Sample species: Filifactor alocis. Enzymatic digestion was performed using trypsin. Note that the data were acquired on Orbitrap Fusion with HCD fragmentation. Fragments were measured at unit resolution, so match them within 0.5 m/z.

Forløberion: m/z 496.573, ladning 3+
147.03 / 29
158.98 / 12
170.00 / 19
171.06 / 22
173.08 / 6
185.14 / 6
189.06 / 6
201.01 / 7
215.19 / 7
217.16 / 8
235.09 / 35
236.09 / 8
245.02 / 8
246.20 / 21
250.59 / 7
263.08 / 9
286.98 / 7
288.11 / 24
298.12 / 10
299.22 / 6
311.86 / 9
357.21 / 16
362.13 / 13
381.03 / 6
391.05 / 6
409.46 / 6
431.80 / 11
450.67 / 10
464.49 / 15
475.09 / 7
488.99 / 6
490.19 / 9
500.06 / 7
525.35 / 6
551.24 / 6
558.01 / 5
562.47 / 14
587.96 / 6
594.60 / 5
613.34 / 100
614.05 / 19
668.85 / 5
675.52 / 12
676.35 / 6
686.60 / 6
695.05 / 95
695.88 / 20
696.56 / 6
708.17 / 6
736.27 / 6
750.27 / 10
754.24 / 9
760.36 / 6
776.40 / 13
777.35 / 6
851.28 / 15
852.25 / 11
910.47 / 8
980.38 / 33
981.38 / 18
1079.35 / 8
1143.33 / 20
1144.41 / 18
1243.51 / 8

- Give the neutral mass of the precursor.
  From (m/z − 1.00728) × 3 we get 1486.697 Da.

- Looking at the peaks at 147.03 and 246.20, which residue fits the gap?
  The difference is 99.17, which corresponds to valine (V), residue mass 99.07.

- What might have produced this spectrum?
  VYYRDDSVDEVK (99%)

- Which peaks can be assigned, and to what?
  y_1	147.03
a_2	235.09
b_2-H2O	245.02
y_2	246.20
b_2	263.08
y_3-H2O	357.21
b_7++	450.67
y_4	490.19
b_8++	500.06
y_10++	613.34
y_11++	695.05
b_8-H2O	980.38
b_8-H2O iso1	981.38

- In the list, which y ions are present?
  y1, y2, y4, y10 and y11.

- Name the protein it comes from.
  Uncharacterized protein (HMPREF0389_01239, D6GT02), residues 88 to 99.

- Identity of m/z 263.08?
  Ion b_2 is the peak at m/z 263.08: the first 2 residues (VY), charge 1+.

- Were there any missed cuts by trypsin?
  Total missed: 1 (after R4).